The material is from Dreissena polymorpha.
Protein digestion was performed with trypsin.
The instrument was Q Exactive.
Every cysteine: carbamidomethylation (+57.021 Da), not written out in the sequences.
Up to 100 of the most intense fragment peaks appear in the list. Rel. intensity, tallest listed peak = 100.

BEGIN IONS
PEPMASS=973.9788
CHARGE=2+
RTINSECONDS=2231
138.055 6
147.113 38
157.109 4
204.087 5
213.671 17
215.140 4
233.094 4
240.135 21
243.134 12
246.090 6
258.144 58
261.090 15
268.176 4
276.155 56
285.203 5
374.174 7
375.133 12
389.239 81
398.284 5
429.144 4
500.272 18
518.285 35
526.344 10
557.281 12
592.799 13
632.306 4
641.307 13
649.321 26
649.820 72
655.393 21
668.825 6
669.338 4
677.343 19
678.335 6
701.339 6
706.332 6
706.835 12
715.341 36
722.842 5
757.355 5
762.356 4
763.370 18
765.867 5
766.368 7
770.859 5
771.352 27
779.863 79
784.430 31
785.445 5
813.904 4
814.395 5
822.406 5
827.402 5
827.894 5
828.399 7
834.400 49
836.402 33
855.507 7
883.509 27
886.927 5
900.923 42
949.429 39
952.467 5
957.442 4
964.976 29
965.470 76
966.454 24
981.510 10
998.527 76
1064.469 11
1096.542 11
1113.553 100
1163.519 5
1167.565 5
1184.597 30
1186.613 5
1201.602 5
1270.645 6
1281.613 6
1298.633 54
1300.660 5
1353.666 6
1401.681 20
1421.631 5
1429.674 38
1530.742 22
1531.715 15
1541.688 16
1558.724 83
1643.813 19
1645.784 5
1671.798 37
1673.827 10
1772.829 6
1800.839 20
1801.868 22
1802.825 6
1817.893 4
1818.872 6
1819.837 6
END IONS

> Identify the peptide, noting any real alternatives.
1) RKLQEEVDDANMELEK | 0.99

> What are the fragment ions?
147.113 = y1; 276.155 = y2; 389.239 = y3; 518.285 = y4; 649.321 = y5; 763.370 = y6; 834.400 = y7; 949.429 = y8; 1163.519 = y10; 285.203 = b2; 398.284 = b3; 526.344 = b4; 655.393 = b5; 784.430 = b6; 883.509 = b7; 998.527 = b8; 1113.553 = b9; 557.281 = b9++; 1184.597 = b10; 592.799 = b10++; 1298.633 = b11; 649.820 = b11++; 1429.674 = b12; 715.341 = b12++; 1558.724 = b13; 779.863 = b13++; 1671.798 = b14; 836.402 = b14++; 1800.839 = b15; 900.923 = b15++; 258.144 = y2-H2O; 500.272 = y4-H2O; 1772.829 = y15-H2O; 886.927 = y15-H2O++; 268.176 = b2-NH3; 981.510 = b8-NH3; 1167.565 = b10-NH3; 1281.613 = b11-NH3; 641.307 = b11-NH3++; 706.332 = b12-H2O++; 706.835 = b12-NH3++; 1541.688 = b13-NH3; 770.859 = b13-H2O++; 771.352 = b13-NH3++; 827.402 = b14-H2O++; 827.894 = b14-NH3++; 855.507 = a7; 1270.645 = a11; 1401.681 = a12; 1643.813 = a14; 964.976 = p-H2O++; 965.470 = p-NH3++; 215.140 = internal EL-CO; 233.094 = internal ME-CO; 243.134 = internal EL; 246.090 = internal NM; 261.090 = internal ME; 374.174 = internal MEL; 375.133 = internal NME; 828.399 = b14-NH3++ iso1

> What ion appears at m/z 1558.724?
m/z 1558.724 is assigned as b13, that is, the first 13 residues (RKLQEEVDDANME), charge 1+.